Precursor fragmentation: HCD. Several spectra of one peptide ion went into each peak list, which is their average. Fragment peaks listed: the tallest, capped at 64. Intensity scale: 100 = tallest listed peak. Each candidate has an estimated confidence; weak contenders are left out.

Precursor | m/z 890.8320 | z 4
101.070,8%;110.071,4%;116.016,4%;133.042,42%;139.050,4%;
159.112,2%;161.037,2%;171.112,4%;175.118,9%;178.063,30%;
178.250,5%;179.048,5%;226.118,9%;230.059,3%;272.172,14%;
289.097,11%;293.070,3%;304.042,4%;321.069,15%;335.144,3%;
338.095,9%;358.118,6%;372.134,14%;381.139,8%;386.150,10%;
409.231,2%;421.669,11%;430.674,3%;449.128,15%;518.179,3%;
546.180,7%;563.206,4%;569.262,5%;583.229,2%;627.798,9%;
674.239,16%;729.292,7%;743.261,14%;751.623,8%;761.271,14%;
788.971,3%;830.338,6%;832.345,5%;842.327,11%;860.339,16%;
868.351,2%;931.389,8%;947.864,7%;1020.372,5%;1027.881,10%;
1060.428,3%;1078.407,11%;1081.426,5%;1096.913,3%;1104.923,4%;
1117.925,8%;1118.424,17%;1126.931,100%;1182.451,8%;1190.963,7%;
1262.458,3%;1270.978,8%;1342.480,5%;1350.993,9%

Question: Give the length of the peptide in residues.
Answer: Residue count: 27.

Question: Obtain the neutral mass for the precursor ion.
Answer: 3559.299 Da = 4 × (m/z − 1.00728).

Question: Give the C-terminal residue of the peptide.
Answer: The residue is arginine (R).

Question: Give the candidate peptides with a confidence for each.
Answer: PQC(cam)C(cam)QSVC(cam)C(cam)QPTC(cam)C(cam)RPTC(cam)C(cam)ETTC(cam)C(cam)HPR 0.99

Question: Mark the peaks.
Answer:
101.070: Q immonium
110.071: H immonium
133.042: C(cam) immonium
175.118: y1
226.118: b2
272.172: y2
289.097: internal-QC(cam)
293.070: internal-C(cam)C(cam)-CO
321.069: internal-C(cam)C(cam)
386.150: b3
409.231: y3
449.128: internal-QC(cam)C(cam)
518.179: a4
546.180: b4
569.262: y4
674.239: b5
729.292: y5
743.261: b6-H2O
751.623: y17^3+
761.271: b6
830.338: y6
832.345: a7
842.327: b7-H2O
860.339: b7
931.389: y7
947.864: y14^2+
1020.372: b8
1027.881: y15^2+
1060.428: y8
1078.407: y16^2+
1117.925: y17-H2O^2+
1118.424: y17-NH3^2+
1126.931: y17^2+
1182.451: y18-NH3^2+
1190.963: y18^2+
1262.458: y19-NH3^2+
1270.978: y19^2+
1342.480: y20-NH3^2+
1350.993: y20^2+

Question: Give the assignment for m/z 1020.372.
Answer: The peak at m/z 1020.372 is the ion b8, which here means the first 8 residues (PQCCQSVC), charge 1+.

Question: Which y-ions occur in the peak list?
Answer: y1, y2, y3, y4, y5, y6, y7, y8, y14, y15, y16, y17, y18, y19 and y20.

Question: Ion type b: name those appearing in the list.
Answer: b2, b3, b4, b5, b6, b7 and b8.